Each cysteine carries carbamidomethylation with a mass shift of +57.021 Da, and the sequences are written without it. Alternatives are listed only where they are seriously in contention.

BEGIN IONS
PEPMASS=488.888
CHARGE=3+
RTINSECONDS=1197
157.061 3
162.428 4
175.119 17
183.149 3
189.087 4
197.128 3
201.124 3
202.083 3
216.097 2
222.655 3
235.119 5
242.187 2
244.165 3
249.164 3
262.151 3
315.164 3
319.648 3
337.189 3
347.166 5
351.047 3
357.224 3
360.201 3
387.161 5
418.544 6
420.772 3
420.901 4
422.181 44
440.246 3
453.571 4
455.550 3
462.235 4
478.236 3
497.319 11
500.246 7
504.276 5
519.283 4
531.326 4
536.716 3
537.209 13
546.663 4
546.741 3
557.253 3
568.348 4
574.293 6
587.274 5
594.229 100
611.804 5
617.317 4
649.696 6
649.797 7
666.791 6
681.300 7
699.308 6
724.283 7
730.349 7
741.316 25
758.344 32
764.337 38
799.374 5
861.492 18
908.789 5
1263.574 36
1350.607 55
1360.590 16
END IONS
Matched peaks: 175.119 is y1; 262.151 is y2; 422.181 is y3; 537.209 is y4; 594.229 is y5; 764.337 is y7; 1263.574 is y11; 1350.607 is y12; 202.083 is b2; 315.164 is b3; 758.344 is b7; 741.316 is b7-NH3; 730.349 is a7; 201.124 is int SL; 357.224 is int SLR; 387.161 is int RDN(deam); 500.246 is int LRDN(deam)
Candidate sequences:
1) NSLRDN(deam)GLGDCSR: likely, 65%
2) NSLR(cit)DNGLGDCSR: unlikely, 15%
3) N(deam)SLRDNGLGDCSR: unlikely, 10%
Same sequence; the site is what is uncertain.
Observed mass: 1463.642 Da

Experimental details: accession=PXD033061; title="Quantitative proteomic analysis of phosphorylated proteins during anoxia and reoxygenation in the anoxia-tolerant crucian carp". Organism(s): Carassius carassius. Recorded for this sample: material: brain; extract: phosphopeptides (TiO2 enrichment). The protease used was trypsin. Spectra were acquired on Q Exactive.